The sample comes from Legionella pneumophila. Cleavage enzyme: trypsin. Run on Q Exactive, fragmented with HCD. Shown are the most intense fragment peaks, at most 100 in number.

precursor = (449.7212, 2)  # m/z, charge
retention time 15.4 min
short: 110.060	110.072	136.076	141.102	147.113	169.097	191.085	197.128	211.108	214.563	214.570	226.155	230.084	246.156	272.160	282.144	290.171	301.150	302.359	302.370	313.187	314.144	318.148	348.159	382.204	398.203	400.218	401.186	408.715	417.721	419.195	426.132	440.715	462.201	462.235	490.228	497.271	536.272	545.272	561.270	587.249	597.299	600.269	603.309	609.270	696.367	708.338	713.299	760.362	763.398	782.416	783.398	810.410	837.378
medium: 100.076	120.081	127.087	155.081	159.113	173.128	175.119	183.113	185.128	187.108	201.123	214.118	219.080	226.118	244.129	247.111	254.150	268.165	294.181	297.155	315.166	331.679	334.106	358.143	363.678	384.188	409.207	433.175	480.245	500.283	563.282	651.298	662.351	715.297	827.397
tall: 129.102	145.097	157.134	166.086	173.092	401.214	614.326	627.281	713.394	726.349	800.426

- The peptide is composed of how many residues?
  Residues: 8.

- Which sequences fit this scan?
  1) ATVM(ox)ADKF (confidence 0.99)

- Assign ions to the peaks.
  120.081 imm(F), 145.097 a(2)+, 155.081 b(2)-H2O+, 166.086 y(1)+, 173.092 b(2)+, 254.150 b(3)-H2O+, 272.160 b(3)+, 282.144 y(5)-CH4SO++, 294.181 y(2)+, 314.144 y(5)++, 315.166 internal ADK, 318.148 internal VM(ox)A, 331.679 y(6)-CH4SO++, 334.106 internal M(ox)AD, 348.159 internal TVM(ox), 363.678 y(6)++, 401.186 b(4)-H2O+, 409.207 y(3)+, 417.721 precursor-CH4SO++, 419.195 b(4)+, 433.175 internal VM(ox)AD, 440.715 precursor-H2O++, 462.201 internal M(ox)ADK, 462.235 y(4)-H2O+, 480.245 y(4)+, 490.228 b(5)+, 563.282 y(5)-CH4SO+, 587.249 b(6)-H2O+, 609.270 y(5)-H2O+, 627.281 y(5)+, 662.351 y(6)-CH4SO+, 708.338 y(6)-H2O+, 726.349 y(6)+, 763.398 y(7)-CH4SO+, 827.397 y(7)+

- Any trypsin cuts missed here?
  Missed after K7; count 1.

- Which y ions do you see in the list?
  y1, y2, y3, y4, y5, y6 and y7.

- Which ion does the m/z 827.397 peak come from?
  m/z 827.397 is due to y(7)+, that is, the last 7 residues (TVMADKF), charge 1+.